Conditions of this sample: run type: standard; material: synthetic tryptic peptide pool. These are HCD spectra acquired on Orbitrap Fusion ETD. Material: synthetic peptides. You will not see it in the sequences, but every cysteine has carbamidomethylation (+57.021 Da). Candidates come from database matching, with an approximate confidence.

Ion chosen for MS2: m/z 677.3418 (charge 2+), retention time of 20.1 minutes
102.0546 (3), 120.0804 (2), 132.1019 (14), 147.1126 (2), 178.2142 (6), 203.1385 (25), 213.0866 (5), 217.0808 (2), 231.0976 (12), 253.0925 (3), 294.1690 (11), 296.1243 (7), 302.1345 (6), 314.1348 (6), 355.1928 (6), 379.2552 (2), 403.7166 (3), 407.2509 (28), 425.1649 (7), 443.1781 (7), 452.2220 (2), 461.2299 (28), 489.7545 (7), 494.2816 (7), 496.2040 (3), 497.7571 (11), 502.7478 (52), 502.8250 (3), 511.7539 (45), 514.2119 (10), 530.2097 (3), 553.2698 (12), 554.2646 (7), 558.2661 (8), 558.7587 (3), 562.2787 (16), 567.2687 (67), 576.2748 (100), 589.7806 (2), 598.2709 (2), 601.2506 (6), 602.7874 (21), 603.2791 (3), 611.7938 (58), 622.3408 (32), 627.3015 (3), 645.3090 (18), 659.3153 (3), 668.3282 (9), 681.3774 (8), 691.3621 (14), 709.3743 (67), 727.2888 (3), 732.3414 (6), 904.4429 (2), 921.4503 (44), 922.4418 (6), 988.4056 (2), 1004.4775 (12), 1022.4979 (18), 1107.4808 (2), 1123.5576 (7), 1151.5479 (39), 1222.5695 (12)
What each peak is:
132.1019: y1
203.1385: y2
645.3090: y6
732.3414: y7
294.1690: b2
407.2509: b3
494.2816: b4
622.3408: b5
709.3743: b6
355.1928: b6^2+
403.7166: b7^2+
921.4503: b8
461.2299: b8^2+
1022.4979: b9
511.7539: b9^2+
1151.5479: b10
576.2748: b10^2+
1222.5695: b11
611.7938: b11^2+
627.3015: y6-H2O
691.3621: b6-H2O
452.2220: b8-H2O^2+
502.7478: b9-H2O^2+
567.2687: b10-H2O^2+
602.7874: b11-H2O^2+
603.2791: b11-NH3^2+
379.2552: a3
681.3774: a6
1123.5576: a10
213.0866: internal PD
217.0808: internal DT
231.0976: internal TE
296.1243: internal PDT-H2O
302.1345: internal TEA
314.1348: internal PDT
443.1781: internal PDTE
514.2119: internal PDTEA
102.0546: imm(E)
922.4418: b8 iso1
Rank 1: RHLSQSPDTEAL
Match probability: 99%
Not ruled out: none found
Molecular formula: C56H92N18O21
Monoisotopic mass: 1352.6684 Da
Bond coverage: 10 of 11
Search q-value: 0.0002
Peptide ends: one end was not made by the enzyme